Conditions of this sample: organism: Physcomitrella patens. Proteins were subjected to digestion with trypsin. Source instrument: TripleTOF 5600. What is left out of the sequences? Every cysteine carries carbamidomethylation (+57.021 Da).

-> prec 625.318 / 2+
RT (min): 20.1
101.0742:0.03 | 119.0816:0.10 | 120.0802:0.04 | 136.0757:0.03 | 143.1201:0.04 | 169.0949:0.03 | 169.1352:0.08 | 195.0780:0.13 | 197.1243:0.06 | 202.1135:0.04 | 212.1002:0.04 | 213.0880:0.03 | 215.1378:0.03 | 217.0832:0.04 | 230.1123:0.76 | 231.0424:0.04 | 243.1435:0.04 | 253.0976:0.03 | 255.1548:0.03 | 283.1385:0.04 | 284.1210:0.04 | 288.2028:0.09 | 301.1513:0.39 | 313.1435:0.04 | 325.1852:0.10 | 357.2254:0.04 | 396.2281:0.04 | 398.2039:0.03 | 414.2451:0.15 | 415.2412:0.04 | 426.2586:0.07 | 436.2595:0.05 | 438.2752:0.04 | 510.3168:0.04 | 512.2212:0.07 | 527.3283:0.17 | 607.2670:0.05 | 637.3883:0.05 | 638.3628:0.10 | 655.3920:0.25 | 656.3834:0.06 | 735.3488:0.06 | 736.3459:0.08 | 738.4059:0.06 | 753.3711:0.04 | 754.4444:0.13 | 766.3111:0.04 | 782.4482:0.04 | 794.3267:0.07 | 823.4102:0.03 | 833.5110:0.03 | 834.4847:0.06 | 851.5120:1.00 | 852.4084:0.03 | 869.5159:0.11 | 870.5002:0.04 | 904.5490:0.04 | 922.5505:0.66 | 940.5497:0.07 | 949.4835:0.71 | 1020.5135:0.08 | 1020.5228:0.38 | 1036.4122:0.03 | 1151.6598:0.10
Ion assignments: 212.1002 (b2-H2O) | 213.0880 (b2-NH3) | 230.1123 (b2) | 283.1385 (b3-H2O) | 284.1210 (b3-NH3) | 288.2028 (y2) | 301.1513 (b3) | 325.1852 (int. PVQ) | 357.2254 (y3-H3PO4) | 398.2039 (b4) | 414.2451 (y4-H3PO4) | 426.2586 (y8-H3PO4²⁺) | 512.2212 (y4) | 527.3283 (y5-H3PO4) | 655.3920 (y6-H3PO4) | 735.3488 (y6-H2O) | 736.3459 (y6-NH3) | 738.4059 (b7) | 753.3711 (y6) | 754.4444 (y7-H3PO4) | 851.5120 (y8-H3PO4) | 922.5505 (y9-H3PO4) | 949.4835 (y8) | 1020.5228 (y9)
Peptide candidates:
#1 TQAPVQLGS[+79.9663]LR | high, 99%
Modified residues: phosphorylation on S9
Formula: C50H89N16O19P
Observed mass: 1248.621 Da
Cleavage: one end was not made by the enzyme